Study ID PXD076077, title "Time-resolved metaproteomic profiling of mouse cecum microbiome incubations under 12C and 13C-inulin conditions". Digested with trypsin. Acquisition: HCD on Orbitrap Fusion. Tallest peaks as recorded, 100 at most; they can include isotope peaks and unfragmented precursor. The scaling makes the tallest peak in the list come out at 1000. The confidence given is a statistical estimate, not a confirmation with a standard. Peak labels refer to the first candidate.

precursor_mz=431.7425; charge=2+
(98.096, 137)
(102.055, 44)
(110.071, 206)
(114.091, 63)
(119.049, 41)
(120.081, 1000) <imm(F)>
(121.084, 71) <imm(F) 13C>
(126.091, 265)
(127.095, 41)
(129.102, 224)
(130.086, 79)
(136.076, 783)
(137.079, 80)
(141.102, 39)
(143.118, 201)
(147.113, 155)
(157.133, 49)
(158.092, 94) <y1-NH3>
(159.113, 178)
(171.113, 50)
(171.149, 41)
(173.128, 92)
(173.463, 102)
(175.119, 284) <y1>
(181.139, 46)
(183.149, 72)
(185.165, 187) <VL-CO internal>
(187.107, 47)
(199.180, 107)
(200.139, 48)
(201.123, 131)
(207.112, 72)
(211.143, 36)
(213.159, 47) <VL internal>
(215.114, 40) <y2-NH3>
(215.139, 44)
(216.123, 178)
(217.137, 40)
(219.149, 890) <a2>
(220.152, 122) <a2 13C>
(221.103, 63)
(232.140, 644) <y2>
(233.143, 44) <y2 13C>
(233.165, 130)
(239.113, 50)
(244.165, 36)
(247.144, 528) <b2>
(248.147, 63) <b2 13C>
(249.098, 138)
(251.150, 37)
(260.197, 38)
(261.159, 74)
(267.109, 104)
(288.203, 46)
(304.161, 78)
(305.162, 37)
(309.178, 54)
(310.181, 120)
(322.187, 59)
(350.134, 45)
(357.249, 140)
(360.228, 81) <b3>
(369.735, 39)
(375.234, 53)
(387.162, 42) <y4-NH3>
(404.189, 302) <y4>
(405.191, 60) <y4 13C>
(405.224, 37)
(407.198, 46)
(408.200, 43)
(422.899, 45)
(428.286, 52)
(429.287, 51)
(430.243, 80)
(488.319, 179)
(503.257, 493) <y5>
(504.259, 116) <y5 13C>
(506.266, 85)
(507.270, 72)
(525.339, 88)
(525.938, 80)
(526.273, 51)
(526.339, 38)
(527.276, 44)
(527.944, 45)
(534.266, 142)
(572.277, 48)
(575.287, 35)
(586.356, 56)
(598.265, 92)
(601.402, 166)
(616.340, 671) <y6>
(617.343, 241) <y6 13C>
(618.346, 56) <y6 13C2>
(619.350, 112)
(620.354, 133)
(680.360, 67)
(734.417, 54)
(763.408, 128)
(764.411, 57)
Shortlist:
1. FVLVGDGR	very weak
2. VFLVGDGR	very weak
Observed mass: 861.470 Da